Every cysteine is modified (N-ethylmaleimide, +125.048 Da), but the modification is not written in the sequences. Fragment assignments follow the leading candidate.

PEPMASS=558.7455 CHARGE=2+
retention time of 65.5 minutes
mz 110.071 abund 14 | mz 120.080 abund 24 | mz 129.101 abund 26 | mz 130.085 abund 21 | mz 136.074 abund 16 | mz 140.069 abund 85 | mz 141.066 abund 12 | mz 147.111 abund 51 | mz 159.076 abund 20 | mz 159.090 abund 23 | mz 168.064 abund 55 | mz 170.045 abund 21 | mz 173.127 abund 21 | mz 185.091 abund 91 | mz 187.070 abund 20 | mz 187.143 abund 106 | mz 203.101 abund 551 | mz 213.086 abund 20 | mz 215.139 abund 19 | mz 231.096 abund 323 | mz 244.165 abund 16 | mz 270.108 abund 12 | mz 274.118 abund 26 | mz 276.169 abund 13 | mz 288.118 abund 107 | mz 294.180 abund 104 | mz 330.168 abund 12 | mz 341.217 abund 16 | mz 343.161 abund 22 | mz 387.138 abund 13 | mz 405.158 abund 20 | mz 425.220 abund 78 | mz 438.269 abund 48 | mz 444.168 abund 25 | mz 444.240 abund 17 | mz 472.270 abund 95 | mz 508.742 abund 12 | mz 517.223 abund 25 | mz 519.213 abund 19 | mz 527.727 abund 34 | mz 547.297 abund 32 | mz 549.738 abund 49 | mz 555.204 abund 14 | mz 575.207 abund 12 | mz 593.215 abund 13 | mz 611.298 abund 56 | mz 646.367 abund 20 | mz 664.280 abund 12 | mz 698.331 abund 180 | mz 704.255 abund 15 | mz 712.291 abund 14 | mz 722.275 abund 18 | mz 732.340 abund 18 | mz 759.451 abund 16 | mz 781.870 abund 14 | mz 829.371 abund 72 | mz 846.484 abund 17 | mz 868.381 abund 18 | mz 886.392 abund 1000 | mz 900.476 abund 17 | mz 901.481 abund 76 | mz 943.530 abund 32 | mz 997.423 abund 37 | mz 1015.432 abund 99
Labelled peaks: 147.111 [y1], 294.180 [y2], 425.220 [y3], 611.298 [y4], 698.331 [y5], 829.371 [y6], 886.392 [y7], 1015.432 [y8], 231.096 [b2], 288.118 [b3], 129.101 [y1-H2O], 130.085 [y1-NH3], 276.169 [y2-H2O], 868.381 [y7-H2O], 997.423 [y8-H2O], 213.086 [b2-H2O], 270.108 [b3-H2O], 203.101 [a2], 549.738 [precursor-H2O(2+)], 159.076 [EG-CO internal], 187.070 [EG internal], 274.118 [SW internal], 405.158 [MSW internal], 120.080 [imm. F], 159.090 [imm. W]
Peptide: TEGMSWMFK
How sure: 0.99
Precursor error: -1.4 ppm
Bond coverage: 8 of 8
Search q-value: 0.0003
Observed mass: 1115.476 Da
Order not fixed by the main ion series: none

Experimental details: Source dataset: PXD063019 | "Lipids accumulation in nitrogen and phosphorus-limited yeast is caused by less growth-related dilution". The study's record names Yarrowia lipolytica and Rhodotorula toruloides. Sample details: strain: IFO0880; material: cells; method: label-free data-dependent acquisition, Orbitrap Fusion Lumos. Protease: trypsin. The method of fragmentation was HCD.